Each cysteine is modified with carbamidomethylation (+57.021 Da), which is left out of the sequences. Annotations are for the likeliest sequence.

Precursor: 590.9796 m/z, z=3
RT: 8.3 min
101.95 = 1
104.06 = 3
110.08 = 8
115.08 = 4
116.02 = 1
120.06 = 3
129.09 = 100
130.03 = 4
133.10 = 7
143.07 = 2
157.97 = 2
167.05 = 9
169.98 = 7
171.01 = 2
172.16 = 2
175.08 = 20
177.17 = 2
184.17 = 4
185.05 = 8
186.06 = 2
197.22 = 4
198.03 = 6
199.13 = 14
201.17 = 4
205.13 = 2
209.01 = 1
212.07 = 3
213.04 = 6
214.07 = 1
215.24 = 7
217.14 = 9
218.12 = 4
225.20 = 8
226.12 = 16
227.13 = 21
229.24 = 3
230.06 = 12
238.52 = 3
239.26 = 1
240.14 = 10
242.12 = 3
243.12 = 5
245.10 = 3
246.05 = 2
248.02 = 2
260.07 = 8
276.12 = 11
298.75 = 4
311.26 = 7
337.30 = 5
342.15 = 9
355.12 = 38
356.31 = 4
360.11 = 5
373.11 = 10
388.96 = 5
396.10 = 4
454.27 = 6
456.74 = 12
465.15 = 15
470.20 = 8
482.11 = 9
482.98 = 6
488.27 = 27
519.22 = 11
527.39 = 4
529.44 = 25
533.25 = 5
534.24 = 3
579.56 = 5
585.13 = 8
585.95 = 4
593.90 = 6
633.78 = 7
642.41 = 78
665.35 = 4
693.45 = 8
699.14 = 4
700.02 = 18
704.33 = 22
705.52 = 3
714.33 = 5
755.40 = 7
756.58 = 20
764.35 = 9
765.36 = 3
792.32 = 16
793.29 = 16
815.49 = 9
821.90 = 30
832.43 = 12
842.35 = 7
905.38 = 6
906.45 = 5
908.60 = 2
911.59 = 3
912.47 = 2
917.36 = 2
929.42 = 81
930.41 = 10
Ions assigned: 175.08 y1 | 704.33 y6 | 832.43 y7 | 929.42 y8 | 465.15 y8++ | 529.44 y9++ | 593.90 y10++ | 642.41 y11++ | 700.02 y12++ | 756.58 y13++ | 821.90 y14++ | 260.07 b2 | 373.11 b3 | 488.27 b4 | 714.33 b6 | 842.35 b7 | 242.12 b2-H2O | 243.12 b2-NH3 | 355.12 b3-H2O | 470.20 b8++ or b4-H2O | 104.06 imm. M | 356.31 b3-H2O M+1 | 705.52 y6 M+1 | 930.41 y8 M+1
Top hit: KMLDPEKPQLGMIDR [secure, 99%]
Modified residues: none
Chemical formula: C76H131N21O23S2
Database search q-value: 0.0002
Stretches of unproven order: L10-D14

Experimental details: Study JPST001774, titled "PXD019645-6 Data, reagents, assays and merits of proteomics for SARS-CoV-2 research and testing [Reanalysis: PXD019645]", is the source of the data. Peptides were generated by digestion with trypsin. MS used: Orbitrap Fusion Lumos. Low-resolution MS/MS; allow 0.5 m/z on fragment masses.